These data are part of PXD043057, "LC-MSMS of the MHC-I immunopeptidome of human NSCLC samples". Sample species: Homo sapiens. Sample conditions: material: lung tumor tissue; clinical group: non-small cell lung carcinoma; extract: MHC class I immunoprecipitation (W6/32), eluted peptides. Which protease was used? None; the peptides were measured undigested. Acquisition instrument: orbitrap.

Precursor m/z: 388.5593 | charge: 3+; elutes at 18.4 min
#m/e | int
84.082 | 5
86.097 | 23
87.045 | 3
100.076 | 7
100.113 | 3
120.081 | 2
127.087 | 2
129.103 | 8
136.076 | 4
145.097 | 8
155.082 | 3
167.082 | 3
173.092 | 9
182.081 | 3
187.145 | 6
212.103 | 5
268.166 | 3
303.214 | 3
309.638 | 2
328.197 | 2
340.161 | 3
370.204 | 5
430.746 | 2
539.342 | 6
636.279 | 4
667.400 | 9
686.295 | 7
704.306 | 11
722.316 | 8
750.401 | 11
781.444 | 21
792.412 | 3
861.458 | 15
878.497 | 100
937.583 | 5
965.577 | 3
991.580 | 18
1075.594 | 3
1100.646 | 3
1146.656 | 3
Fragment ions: 84.082: immonium K-NH3; 86.097: immonium L/I; 129.103: y1-H2O+; 145.097: a2+; 155.082: b2-H2O+; 173.092: b2+; 212.103: internal PN; 268.166: b3-H2O+; 303.214: y2+; 340.161: internal PNQ; 539.342: y4+; 667.400: y5+; 781.444: y6+; 861.458: b8+; 878.497: y7+; 991.580: y8+; 1075.594: y9-NH3+
Sequence: ATLPNQVHRK
Estimated probability: 99%
PTMs: none | Chemical formula: C50H86N18O14 | Calculated mass: 1162.6571 Da | Precursor mass error: -0.9 ppm | Share of listed intensity explained: 70% | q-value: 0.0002 | Observed mass: 1162.656 Da | Residues whose order the peaks leave open: A1-T2, V7-H8, R9-K10